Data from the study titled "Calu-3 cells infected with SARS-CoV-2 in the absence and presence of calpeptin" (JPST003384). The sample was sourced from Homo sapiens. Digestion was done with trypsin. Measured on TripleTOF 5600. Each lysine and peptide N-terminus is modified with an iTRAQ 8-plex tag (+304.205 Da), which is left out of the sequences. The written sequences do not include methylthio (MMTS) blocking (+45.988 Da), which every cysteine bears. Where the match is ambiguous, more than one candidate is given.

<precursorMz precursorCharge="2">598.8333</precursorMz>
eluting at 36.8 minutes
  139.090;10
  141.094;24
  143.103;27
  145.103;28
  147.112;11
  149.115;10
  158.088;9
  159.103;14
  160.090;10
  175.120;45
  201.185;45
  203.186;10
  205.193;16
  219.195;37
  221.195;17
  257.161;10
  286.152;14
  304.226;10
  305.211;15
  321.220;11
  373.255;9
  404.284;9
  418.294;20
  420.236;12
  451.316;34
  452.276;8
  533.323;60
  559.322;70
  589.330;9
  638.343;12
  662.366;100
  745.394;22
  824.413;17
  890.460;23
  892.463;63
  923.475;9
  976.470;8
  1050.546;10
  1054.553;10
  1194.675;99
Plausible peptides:
- FADGEVVR	98%
PTMs: only the fixed ones
Molecular formula: C46[13C]7H85N14[15N]O16
Monoisotopic mass: 1195.6504 Da
Error: +1.4 ppm
Explained intensity: 22%
Backbone bonds with an ion: 5 of 7
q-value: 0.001
From protein: Delta(14)-sterol reductase LBR (LBR, Q14739)
Protein's organism: Homo sapiens
Order not shown by the fragments: A2-D3, G4-E5
Labelled peaks:
175.12,y1
373.26,y3
559.32,y5
745.39,y7
452.28,b1
638.34,b3
824.41,b5
923.48,b6
257.16,y2-17
305.21,tag ion